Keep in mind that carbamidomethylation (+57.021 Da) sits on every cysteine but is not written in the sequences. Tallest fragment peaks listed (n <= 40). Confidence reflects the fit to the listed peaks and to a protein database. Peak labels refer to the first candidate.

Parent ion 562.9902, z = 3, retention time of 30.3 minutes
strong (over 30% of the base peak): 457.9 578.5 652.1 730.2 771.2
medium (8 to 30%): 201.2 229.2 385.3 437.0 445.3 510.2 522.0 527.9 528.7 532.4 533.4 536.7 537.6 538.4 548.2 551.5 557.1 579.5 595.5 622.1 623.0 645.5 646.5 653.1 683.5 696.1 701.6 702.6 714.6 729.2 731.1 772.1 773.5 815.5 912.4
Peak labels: 771.2 -> b14(2+); 457.9 -> b8(2+); 578.5 -> b10(2+); 522.0 -> y10(2+) or b9(2+); 532.4 -> y5; 773.5 -> y7; 622.1 -> b11(2+); 645.5 -> y6 or b5; 557.1 -> precursor-H2O(3+); 714.6 -> b13(2+); 437.0 -> y8(2+); 815.5 -> b7; 445.3 -> y4; 533.4 -> y5+i
Candidate: RPVYEGLVQLSNAIK
Confidence: high, 99%
Modifications: none; Calculated mass: 1685.9465 Da; Bond coverage: 6 of 14; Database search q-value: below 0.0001; Order not fixed by the main ion series: R1-L7, Q9-L10, N12-A13

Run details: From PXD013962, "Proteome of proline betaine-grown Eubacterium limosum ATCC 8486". The sample was obtained from Eubacterium limosum. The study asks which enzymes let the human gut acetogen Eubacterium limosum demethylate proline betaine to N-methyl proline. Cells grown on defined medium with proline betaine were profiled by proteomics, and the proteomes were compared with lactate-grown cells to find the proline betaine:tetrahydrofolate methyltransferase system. Recorded for this sample: strain: ATCC 8486; material: cells; medium: defined medium with 50 mM proline betaine; treatment: growth substrate proline betaine. The protein sample was treated with trypsin for digestion. The mass spectrometer was Orbitrap Fusion. Fragment tolerance: 0.5 m/z.